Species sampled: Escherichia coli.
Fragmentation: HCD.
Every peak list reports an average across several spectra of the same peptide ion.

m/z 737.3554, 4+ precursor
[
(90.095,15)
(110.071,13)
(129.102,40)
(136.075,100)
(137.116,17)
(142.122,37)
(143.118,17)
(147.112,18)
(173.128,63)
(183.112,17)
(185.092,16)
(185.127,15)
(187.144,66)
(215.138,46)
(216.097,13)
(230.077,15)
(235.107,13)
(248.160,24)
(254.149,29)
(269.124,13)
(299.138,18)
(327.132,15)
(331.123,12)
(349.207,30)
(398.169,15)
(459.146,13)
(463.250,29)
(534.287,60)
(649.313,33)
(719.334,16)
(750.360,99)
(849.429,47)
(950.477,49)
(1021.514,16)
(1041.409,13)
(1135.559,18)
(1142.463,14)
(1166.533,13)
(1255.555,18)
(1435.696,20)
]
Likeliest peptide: YAVTVANDGTVTM(+15.99)ATGATANATVTDANTTK
Assignment confidence: fairly confident, 90%
Next best: n/a
Mods: oxidation on M13
Chemical formula: C121H200N34O49S
Calculated monoisotopic mass: 2945.3924 Da
Intensity explained: 55%
Backbone bonds with an ion: 13 of 29
Source protein: Flagellin (fliC, P04949)
Position in protein: 246-275
Residues the ladder does not order: Y1-A2, V3-V5, A6-T15, G16-A19, D25-A26
Interpreted peaks:
[
(90.095,15) (?)
(110.071,13) (?)
(129.102,40) (y1-H2O)
(136.075,100) (imm. Y)
(137.116,17) (?)
(142.122,37) (?)
(143.118,17) (?)
(147.112,18) (y1)
(173.128,63) (?)
(183.112,17) (?)
(185.092,16) (?)
(185.127,15) (?)
(187.144,66) (?)
(215.138,46) (?)
(216.097,13) (internal-NT)
(230.077,15) (internal-ND)
(235.107,13) (b2)
(248.160,24) (y2)
(254.149,29) (?)
(269.124,13) (?)
(299.138,18) (?)
(327.132,15) (?)
(331.123,12) (?)
(349.207,30) (y3)
(398.169,15) (?)
(459.146,13) (?)
(463.250,29) (y4)
(534.287,60) (b5)
(649.313,33) (y6)
(719.334,16) (?)
(750.360,99) (y7)
(849.429,47) (y8)
(950.477,49) (y9)
(1021.514,16) (y10)
(1041.409,13) (?)
(1135.559,18) (y11)
(1142.463,14) (?)
(1166.533,13) (?)
(1255.555,18) (?)
(1435.696,20) (y15)
]